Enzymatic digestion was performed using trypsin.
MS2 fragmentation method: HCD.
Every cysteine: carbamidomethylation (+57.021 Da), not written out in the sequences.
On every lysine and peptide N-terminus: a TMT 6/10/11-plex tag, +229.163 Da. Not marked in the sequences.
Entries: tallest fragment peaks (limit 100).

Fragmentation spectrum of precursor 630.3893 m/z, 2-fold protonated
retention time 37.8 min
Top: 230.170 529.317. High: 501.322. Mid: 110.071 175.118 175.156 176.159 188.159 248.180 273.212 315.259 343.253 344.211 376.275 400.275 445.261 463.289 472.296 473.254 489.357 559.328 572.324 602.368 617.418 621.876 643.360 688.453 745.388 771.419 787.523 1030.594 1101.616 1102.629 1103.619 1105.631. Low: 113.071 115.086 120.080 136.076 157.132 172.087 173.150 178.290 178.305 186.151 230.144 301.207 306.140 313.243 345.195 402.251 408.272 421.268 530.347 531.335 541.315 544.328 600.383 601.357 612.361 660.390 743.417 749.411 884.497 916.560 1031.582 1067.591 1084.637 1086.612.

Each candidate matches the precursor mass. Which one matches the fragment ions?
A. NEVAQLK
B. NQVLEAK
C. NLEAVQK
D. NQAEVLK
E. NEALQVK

A: NEVAQLK. The number of matched b and y ions is 12 for A, 4 for B, 5 for C, 6 for D and 6 for E.

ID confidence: 99%
Marked peaks: 230.170 = tag ion, 376.275 = y1, 473.254 = b2, 572.324 = b3, 771.419 = b5, 643.360 = b4, 688.453 = y4, 344.211 = b1, 489.357 = y2, 621.876 = prec-17^2, 617.418 = y3, 445.261 = a2, 787.523 = y5, 600.383 = y3-17, 544.328 = a3, 884.497 = b6, 916.560 = y6